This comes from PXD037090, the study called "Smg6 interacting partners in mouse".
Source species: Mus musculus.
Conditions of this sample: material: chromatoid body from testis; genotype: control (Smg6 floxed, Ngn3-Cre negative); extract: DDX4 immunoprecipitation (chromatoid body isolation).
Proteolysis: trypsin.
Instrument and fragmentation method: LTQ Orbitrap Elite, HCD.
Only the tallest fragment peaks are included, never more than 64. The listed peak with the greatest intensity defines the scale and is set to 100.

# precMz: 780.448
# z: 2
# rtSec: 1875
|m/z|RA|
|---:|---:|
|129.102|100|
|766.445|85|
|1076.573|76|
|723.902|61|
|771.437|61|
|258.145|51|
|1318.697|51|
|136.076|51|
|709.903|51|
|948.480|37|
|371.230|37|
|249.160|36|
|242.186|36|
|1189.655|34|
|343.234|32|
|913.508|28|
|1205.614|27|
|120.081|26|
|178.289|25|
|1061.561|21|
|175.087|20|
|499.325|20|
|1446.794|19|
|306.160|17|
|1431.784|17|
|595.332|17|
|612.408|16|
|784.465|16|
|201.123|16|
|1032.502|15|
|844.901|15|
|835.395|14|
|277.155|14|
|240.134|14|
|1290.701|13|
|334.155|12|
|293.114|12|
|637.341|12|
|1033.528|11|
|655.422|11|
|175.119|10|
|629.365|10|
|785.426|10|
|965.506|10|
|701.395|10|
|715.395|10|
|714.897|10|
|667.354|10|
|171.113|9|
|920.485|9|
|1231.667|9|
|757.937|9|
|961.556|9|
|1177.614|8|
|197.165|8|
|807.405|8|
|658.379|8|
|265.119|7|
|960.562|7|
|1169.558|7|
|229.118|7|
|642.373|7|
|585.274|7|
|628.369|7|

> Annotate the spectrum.
m/z 175.119: y1
m/z 948.480: y8
m/z 1076.573: y9
m/z 1189.655: y10
m/z 595.332: y10^2
m/z 1431.784: y12
m/z 258.145: b2
m/z 371.230: b3
m/z 612.408: b5
m/z 629.365: b11^2
m/z 240.134: b2-H2O
m/z 343.234: a3
m/z 771.437: precursor-H2O^2
m/z 136.076: imm Y

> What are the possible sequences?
{"KELLKQLYPSGQR": "98%"}

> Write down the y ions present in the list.
y1, y8, y9, y10 and y12.

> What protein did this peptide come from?
Malonate--CoA ligase ACSF3, mitochondrial (Acsf3, Q3URE1), residues 565 to 577.

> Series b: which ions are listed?
b2, b3, b5 and b11.

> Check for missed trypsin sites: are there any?
The sequence shows 2: after K1 and K5.